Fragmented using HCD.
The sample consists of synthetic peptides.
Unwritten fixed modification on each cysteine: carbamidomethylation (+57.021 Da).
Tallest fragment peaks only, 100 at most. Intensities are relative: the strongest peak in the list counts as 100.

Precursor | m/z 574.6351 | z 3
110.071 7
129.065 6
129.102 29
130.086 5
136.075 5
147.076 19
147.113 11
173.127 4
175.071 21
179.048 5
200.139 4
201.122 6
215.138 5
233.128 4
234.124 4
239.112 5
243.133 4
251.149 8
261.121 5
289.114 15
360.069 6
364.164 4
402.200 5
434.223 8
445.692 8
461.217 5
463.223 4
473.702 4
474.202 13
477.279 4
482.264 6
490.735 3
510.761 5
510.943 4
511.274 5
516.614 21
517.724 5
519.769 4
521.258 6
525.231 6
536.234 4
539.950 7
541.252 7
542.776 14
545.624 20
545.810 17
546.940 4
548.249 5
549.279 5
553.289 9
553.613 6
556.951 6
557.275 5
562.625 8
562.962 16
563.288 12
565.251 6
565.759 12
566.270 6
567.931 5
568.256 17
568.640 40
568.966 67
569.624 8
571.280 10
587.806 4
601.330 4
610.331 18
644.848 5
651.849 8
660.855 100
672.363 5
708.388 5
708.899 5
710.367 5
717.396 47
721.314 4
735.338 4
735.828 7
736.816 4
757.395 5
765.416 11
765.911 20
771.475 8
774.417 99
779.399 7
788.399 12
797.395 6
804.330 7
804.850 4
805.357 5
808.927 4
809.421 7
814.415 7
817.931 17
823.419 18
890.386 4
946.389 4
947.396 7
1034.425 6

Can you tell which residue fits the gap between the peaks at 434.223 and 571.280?
Between the peaks lies a gap of 137.057, matching histidine (H), for which the residue mass is 137.059.

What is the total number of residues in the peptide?
Residues: 15.

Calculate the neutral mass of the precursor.
The calculation (m/z − 1.00728) × 3 returns 1720.883 Da.

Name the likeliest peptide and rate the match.
1. SSNLTEHRIIHTGEK (very high, 99%)

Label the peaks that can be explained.
y(1) at 147.113 | y(4) at 434.223 | y(5) at 571.280 | y(8)^2 at 477.279 | y(9)^2 at 545.810 | y(10)^2 at 610.331 | y(11)^2 at 660.855 | y(12)^2 at 717.396 | y(13)^2 at 774.417 | y(13)^3 at 516.614 | y(14)^2 at 817.931 | y(14)^3 at 545.624 | b(2) at 175.071 | b(3) at 289.114 | b(4) at 402.200 | b(8)^2 at 463.223 | b(9)^2 at 519.769 | b(11)^2 at 644.848 | b(14)^2 at 788.399 | y(1)-18 at 129.102 | y(1)-17 at 130.086 | y(10)-18^2 at 601.330 | y(11)-18^2 at 651.849 | y(12)-18^2 at 708.388 | y(13)-18^2 at 765.416 | y(13)-17^2 at 765.911 | y(14)-18^2 at 808.927 | y(14)-17^2 at 809.421 | b(9)-18^2 at 510.761 | b(14)-18^2 at 779.399 | a(2) at 147.076 | a(3) at 261.121 | p-17^3 at 568.966 | internal-LT at 215.138 | internal-HT at 239.112 | internal-IH at 251.149 | H immonium at 110.071